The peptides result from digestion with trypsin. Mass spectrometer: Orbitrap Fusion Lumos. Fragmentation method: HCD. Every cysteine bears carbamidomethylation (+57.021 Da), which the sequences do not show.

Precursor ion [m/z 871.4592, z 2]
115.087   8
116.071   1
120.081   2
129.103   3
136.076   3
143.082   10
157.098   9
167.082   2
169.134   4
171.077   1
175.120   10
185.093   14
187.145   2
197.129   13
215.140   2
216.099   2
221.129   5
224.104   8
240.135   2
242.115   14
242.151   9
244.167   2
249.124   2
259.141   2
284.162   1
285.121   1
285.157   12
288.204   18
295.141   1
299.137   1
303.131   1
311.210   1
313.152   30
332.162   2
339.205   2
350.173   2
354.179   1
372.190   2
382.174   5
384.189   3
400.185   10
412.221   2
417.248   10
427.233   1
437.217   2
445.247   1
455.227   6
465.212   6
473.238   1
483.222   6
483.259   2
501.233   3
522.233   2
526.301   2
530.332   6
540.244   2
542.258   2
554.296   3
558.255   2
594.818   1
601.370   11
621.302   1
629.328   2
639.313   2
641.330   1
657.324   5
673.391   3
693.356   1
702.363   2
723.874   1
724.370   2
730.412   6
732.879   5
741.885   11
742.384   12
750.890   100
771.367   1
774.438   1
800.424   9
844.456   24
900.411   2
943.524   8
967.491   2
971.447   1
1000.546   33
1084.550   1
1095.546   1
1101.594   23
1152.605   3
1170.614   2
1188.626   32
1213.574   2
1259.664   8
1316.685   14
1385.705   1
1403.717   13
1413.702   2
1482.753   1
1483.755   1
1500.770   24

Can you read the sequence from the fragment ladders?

Precursor m/z 871.4592, charge 2+, neutral mass 1740.904 Da.

Start at 19.018 (water plus a proton) and follow the y series from the C-terminus:
y1 175.120: +156.102 = R
y2 288.204: +113.084 = L/I
y3 417.248: +129.044 = E
y4 530.332: +113.084 = L/I
y5 601.370: +71.038 = A
y6 730.412: +129.042 = E
y7 844.456: +114.044 = N
y8 943.524: +99.068 = V
y9 1000.546: +57.022 = G
y10 1101.594: +101.048 = T
y11 1188.626: +87.032 = S
y12 1259.664: +71.038 = A
y13 1316.685: +57.021 = G
y14 1403.717: +87.032 = S
y15 1500.770: +97.053 = P
End of the y ladder to MH+: 241.14 = a gap, perhaps L/I + Q

b ladder from the N-terminus, baseline proton = 1.007:
b2 143.082: +142.075 = maybe A + A
b3 242.151: +99.069 = V
b4 339.205: +97.054 = P
b6 483.259: +144.054 = a gap, perhaps G + S
b7 554.296: +71.037 = A
b8 641.330: +87.034 = S

So far the sequence reads (142.075 Da)VPSGASTGVNEALELR, with masses in place of the unread parts. Leu and Ile weigh the same, so both are written L.

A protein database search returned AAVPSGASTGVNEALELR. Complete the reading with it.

Gap 142.075 -> AA (142.074)
Peptide mass: 1740.901 Da (calculated).

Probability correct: 0.99
Ion assignments: 175.120: y1 +R, 288.204: y2 +L, 417.248: y3 +E, 530.332: y4 +L, 601.370: y5 +A, 730.412: y6 +E, 844.456: y7 +N, 943.524: y8 +V, 1000.546: y9 +G, 1101.594: y10 +T, 1188.626: y11 +S, 594.818: y11++, 1259.664: y12 +A, 1316.685: y13 +G, 1403.717: y14 +S, 702.363: y14++, 1500.770: y15 +P, 750.890: y15++, 800.424: y16++ +V, 143.082: b2 +AA, 242.151: b3 +V, 339.205: b4 +P, 483.259: b6 +SG, 554.296: b7 +A, 641.330: b8 +S, 1170.614: y11-H2O, 1385.705: y14-H2O, 693.356: y14-H2O++, 1482.753: y15-H2O, 1483.755: y15-NH3, 741.885: y15-H2O++, 724.370: b9-H2O, 115.087: a2, 311.210: a4, 526.301: a7, 129.103: int GV-CO, 157.098: int GV, 167.082: int PS-H2O, 169.134: int VP-CO, 185.093: int PS, 197.129: int VP, 216.099: int SGA, 224.104: int PSG-H2O, 242.115: int PSG, 284.162: int VPS, 303.131: int SGAS, 313.152: int PSGA, 372.190: int TGVN, 400.185: int GVNE, 501.233: int PSGAST, 742.384: y15-H2O++ 13C